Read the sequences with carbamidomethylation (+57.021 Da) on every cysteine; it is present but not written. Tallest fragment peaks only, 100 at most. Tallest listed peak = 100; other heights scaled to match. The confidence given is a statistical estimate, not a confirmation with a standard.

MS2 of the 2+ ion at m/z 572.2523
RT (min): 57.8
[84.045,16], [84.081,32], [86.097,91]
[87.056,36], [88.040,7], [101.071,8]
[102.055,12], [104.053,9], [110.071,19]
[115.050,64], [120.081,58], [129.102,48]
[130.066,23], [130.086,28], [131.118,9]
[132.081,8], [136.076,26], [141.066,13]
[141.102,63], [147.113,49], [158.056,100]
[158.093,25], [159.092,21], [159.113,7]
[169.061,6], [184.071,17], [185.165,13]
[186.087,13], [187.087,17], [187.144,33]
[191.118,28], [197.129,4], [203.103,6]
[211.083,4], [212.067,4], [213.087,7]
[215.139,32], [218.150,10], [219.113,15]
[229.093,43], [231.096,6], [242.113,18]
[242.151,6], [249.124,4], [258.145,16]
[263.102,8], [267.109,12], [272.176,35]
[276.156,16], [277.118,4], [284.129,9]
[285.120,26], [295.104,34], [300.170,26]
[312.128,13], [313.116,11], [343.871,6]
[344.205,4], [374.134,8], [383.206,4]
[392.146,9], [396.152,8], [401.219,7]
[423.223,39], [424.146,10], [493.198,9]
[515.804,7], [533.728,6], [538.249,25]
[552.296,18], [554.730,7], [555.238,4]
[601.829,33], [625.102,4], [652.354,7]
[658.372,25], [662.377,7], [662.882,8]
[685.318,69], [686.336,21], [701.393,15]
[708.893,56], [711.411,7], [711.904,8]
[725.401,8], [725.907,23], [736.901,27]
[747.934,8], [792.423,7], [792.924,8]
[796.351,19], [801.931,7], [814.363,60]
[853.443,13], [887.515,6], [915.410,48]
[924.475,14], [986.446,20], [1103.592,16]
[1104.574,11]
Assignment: (+43.01)-NATEFDFEK [very strong]
Modified residues: carbamylation on the N-terminus; Molecular formula: C50H70N12O19; Mass error: +1.8 ppm; Source protein: MORC family CW-type zinc finger protein 3 (MORC3, Q14149); Species: Homo sapiens; Neutral mass: 1142.490 Da
Labelled peaks: 84.05 E-H2O immonium, 84.08 K-NH3 immonium, 87.06 N immonium, 88.04 D immonium, 102.06 E immonium, 120.08 F immonium, 129.10 y1-H2O, 130.09 y1-NH3, 147.11 y1, 158.06 b1, 211.08 b2-H2O, 212.07 b2-NH3, 229.09 b2, 258.15 y2-H2O, 276.16 y2, 312.13 b3-H2O, 313.12 b3-NH3, 374.13 internal EFD-H2O, 392.15 internal EFD, 423.22 y3, 538.25 y4, 685.32 y5, 796.35 y6-H2O, 814.36 y6, 915.41 y7, 986.45 y8

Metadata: Origin (species): Homo sapiens. The sample: strain: U2OS; treatment: hydroxyurea; time: 2 h; extract: His10-SUMO-2 conjugate purification (denaturing). Enzyme: trypsin. Peptides were fragmented with HCD.